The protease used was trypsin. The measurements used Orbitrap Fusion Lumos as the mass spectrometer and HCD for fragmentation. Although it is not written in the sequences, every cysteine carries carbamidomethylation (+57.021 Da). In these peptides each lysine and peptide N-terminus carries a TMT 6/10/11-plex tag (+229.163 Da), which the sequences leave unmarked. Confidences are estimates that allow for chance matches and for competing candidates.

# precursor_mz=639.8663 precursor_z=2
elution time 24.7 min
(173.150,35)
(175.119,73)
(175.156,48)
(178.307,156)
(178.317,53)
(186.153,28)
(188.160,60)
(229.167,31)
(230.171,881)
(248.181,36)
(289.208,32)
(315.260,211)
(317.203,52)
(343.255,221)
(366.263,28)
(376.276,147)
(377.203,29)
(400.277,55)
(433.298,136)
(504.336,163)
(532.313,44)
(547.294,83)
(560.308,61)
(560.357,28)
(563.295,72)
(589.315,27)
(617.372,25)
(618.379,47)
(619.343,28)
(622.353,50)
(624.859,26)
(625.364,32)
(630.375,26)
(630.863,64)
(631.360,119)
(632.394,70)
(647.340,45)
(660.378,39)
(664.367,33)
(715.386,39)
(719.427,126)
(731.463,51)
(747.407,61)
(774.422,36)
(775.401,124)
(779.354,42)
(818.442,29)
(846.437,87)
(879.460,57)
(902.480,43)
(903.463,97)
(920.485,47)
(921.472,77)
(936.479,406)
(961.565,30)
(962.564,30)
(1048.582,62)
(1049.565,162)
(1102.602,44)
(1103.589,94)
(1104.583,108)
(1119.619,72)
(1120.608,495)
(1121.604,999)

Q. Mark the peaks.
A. 230.17 -> whole tag | 315.26 -> a1 | 343.26 -> b1 | 376.28 -> y1 | 400.28 -> b2 | 433.30 -> y2 | 504.34 -> y3 | 532.31 -> a3 | 560.31 -> b3 | 619.34 -> a4 | 630.86 -> parent-H2O^2 | 631.36 -> parent-NH3^2 | 632.39 -> y4 | 647.34 -> b4 | 719.43 -> y5 | 747.41 -> a5 | 775.40 -> b5 | 818.44 -> a6 | 846.44 -> b6 | 879.46 -> y6 | 903.46 -> b7 | 936.48 -> y7

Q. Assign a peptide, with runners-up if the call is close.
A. IGCSQAGK [very high, 99%]
Probably co-isolated: STELNQK, 2+, precursor 639.38. Ions: 547.29 -> b3 | 618.38 -> y3 | 660.38 -> b4 | 731.46 -> y4 | 774.42 -> b5 | 902.48 -> b6